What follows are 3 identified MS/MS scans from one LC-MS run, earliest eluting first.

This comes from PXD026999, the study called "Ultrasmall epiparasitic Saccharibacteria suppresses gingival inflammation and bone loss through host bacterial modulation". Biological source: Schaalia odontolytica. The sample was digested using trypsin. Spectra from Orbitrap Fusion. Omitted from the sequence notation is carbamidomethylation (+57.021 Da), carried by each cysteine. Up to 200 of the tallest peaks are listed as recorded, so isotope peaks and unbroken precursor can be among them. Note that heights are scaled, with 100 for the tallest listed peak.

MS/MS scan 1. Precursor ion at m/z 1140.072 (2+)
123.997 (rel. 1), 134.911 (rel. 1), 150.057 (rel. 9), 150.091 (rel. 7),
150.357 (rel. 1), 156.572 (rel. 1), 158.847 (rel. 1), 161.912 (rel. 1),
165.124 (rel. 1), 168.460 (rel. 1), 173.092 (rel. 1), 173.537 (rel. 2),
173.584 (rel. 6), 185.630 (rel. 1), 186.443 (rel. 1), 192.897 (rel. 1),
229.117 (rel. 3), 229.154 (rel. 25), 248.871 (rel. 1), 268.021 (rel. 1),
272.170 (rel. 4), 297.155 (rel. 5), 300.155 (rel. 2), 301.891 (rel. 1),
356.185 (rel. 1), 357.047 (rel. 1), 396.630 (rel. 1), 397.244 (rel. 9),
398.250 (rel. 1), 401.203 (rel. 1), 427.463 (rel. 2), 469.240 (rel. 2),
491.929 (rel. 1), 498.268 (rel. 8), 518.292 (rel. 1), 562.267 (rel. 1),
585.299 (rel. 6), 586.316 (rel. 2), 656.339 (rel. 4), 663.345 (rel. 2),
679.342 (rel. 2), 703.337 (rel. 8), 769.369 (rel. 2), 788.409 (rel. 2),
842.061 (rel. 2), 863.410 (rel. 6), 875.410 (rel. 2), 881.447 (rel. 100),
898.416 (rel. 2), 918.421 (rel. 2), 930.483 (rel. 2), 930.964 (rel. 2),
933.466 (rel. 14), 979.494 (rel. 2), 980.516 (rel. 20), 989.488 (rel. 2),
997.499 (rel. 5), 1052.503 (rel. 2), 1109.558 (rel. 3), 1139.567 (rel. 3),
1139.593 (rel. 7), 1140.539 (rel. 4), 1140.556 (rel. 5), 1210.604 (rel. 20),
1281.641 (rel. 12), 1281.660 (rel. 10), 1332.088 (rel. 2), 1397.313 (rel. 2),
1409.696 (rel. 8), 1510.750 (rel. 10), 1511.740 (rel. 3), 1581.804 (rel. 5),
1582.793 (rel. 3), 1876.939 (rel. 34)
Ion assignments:
173.092  AT internal
229.117  b2
272.170  y2
297.155  PAQ internal
300.155  b3
401.203  b4
469.240  PAQAT internal
498.268  y4
585.299  y5
656.339  y6
679.342  b7-H2O
881.447  y8
930.964  y18-NH3 2+
979.494  b10-H2O
980.516  y9
997.499  b10
1109.558  y10
1139.567  precursor 2+
1210.604  y11
1281.641  y12
1409.696  y13
1510.750  y14
1511.740  y14 M+1
Match: VEATPAQATQATEVPQASPEPR picked at isotope +1
Conf.: 99%
Close rivals: n/a
PTMs: none; Matched intensity: 53%; Cleavages seen: 14 of 21; Order not fixed by the main ion series: V1-E2, P5-A8, P15-Q16, P19-E20, P21-R22

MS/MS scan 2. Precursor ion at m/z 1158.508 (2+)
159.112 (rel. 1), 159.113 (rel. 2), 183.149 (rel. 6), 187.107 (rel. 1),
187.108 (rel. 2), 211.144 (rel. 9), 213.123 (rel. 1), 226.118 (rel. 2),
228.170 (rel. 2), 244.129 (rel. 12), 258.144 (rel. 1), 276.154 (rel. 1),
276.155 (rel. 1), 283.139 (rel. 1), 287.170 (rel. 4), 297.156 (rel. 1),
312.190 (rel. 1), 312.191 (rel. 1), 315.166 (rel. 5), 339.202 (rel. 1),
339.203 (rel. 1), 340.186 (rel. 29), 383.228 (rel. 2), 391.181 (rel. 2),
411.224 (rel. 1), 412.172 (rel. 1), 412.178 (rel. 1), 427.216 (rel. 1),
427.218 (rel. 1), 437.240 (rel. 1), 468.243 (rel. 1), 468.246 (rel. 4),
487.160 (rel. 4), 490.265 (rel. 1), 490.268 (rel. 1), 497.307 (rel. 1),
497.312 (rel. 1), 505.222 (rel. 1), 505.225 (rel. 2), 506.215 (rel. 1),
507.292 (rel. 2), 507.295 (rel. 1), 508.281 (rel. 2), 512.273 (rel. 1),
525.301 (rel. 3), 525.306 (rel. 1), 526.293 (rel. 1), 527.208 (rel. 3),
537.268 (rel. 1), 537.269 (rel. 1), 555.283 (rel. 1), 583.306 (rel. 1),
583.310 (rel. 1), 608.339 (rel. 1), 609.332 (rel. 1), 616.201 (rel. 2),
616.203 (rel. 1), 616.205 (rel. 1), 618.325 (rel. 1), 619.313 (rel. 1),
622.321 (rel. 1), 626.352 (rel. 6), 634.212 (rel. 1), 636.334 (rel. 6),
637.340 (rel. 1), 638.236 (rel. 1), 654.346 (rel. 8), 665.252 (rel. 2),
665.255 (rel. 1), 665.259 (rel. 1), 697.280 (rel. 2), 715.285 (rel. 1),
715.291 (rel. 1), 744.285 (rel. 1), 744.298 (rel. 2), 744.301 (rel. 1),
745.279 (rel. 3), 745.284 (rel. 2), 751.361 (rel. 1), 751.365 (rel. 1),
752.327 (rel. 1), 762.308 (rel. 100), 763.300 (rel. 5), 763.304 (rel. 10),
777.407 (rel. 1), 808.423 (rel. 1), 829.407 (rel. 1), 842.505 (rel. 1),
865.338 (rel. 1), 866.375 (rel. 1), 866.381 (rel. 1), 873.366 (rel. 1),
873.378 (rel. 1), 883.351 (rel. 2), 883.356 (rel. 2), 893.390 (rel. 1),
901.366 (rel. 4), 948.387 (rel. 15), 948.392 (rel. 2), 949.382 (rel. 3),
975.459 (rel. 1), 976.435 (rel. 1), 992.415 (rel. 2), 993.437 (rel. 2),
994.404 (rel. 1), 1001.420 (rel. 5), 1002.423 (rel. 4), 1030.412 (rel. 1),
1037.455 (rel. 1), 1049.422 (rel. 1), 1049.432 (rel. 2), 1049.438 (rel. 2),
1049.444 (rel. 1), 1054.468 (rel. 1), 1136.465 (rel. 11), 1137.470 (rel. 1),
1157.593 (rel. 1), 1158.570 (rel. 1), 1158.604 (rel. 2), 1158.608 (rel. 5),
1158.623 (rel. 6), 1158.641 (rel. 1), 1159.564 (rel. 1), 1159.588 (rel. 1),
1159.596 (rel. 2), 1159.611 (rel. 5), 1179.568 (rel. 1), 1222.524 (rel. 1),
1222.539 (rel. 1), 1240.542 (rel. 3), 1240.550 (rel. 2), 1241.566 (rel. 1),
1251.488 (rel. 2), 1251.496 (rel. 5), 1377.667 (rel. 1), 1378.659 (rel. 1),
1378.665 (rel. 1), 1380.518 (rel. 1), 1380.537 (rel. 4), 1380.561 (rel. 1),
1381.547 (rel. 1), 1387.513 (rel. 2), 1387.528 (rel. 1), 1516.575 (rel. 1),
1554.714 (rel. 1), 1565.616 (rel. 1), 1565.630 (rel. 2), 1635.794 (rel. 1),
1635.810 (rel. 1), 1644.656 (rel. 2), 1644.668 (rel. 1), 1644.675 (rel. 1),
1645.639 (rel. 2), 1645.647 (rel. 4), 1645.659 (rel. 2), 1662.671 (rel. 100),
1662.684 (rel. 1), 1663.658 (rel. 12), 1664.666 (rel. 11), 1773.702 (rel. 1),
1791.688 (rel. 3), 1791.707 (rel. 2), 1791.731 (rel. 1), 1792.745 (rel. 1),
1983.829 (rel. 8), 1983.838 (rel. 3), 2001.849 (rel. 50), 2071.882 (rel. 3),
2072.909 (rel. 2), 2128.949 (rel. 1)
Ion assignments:
159.113  a2
183.149  PL-CO internal
187.108  b2
211.144  PL internal
226.118  b3-H2O
244.129  b3
258.144  y2-H2O
276.155  y2
283.139  PGQ internal
287.170  a4
297.156  b4-H2O
315.166  b4
339.203  GAPL internal
340.186  PLE internal
391.181  y3
411.224  APLE internal
437.240  PLEP internal
487.160  PCND internal
497.307  a6
505.225  y4
507.292  b6-H2O
525.301  b6
527.208  PGQED internal
616.203  PCNDE internal
622.321  PLEPGQ internal
626.352  a7
636.334  b7-H2O
637.340  b7-H2O M+1
654.346  b7
665.255  y5
744.298  y6-H2O
745.284  y6-NH3
762.308  y6
763.304  y6 M+1
808.423  b9
948.387  y7
949.382  y7 M+1
992.415  y17-H2O 2+
1001.420  y17 2+
1049.438  y8
1136.465  y9
1137.470  y9 M+1
1251.496  y10
1380.537  y11
1381.547  y11 M+1
1554.714  b15
1565.616  y13
1644.656  y14-H2O
1645.647  y14-NH3
1662.671  y14
1773.702  y15-H2O
1791.707  y15
1983.838  y17-H2O
2001.849  y17
Match: SVGAPLEPGQEDSTWPCNDEK
Conf.: 99%
Close rivals: n/a
PTMs: only the fixed ones; Matched intensity: 72%; Cleavages seen: 17 of 20; Order not fixed by the main ion series: S1-V2, P5-L6, E20-K21

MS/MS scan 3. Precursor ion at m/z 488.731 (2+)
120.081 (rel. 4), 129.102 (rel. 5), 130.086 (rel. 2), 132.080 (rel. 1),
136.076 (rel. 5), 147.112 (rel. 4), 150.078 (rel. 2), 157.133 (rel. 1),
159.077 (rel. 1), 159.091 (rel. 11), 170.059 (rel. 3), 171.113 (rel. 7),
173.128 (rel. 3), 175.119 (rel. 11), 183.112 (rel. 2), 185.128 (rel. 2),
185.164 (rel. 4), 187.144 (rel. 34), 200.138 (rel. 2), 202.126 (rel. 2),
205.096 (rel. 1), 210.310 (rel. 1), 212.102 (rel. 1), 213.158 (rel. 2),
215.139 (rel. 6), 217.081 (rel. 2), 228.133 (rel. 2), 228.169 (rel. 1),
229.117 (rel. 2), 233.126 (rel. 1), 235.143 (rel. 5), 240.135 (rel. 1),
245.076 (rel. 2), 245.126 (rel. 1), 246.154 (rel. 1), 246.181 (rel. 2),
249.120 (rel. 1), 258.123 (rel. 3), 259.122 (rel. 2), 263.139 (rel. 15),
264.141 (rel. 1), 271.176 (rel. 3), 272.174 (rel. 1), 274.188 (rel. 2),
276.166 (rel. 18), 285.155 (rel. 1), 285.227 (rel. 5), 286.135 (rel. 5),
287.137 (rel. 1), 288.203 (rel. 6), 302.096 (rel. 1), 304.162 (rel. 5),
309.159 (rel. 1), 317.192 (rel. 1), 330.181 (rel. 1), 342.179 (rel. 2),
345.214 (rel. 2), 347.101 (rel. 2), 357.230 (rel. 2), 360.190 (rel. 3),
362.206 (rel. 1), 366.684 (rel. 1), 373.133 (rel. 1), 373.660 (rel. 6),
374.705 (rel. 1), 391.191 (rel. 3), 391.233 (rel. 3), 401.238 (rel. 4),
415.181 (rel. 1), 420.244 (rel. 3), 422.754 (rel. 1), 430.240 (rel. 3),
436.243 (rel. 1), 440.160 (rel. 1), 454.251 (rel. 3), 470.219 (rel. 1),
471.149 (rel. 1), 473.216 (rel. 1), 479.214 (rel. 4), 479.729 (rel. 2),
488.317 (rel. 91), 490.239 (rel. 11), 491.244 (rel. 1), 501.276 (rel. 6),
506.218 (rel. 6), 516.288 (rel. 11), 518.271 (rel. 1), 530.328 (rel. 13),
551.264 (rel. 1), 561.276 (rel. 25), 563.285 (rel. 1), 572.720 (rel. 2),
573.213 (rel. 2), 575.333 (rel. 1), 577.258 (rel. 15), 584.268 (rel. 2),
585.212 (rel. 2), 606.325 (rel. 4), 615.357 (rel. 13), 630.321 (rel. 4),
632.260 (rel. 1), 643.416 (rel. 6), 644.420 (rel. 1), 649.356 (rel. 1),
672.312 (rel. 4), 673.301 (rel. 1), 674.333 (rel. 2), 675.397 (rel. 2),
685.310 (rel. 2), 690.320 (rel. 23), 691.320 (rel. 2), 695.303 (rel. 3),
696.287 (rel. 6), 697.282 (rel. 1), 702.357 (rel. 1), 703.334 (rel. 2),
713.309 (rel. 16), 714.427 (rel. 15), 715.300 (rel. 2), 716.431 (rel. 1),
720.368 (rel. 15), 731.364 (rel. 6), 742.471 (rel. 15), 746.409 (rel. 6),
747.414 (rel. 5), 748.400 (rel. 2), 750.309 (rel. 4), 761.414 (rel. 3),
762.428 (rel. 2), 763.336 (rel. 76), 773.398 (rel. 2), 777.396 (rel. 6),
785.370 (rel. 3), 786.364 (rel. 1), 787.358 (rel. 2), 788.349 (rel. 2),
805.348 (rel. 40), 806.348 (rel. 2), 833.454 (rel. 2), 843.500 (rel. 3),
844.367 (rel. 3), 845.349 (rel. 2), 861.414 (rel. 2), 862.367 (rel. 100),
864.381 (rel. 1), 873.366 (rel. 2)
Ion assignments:
159.091  immonium W
171.113  b2
175.119  y1
286.135  b3
287.137  b3 M+1
302.096  GDE internal
304.162  y2
373.133  GDEA internal
415.181  b4
473.216  y3-NH3
561.276  y4
672.312  y5-H2O
673.301  y5-NH3
690.320  y5
691.320  y5 M+1
805.348  y6
806.348  y6 M+1
844.367  y7-H2O
845.349  y7-NH3
862.367  y7
Match: LGDEAWER picked at isotope +1
Conf.: 99%
Close rivals: n/a
PTMs: none; Matched intensity: 28%; Cleavages seen: 6 of 7; Order not fixed by the main ion series: A5-W6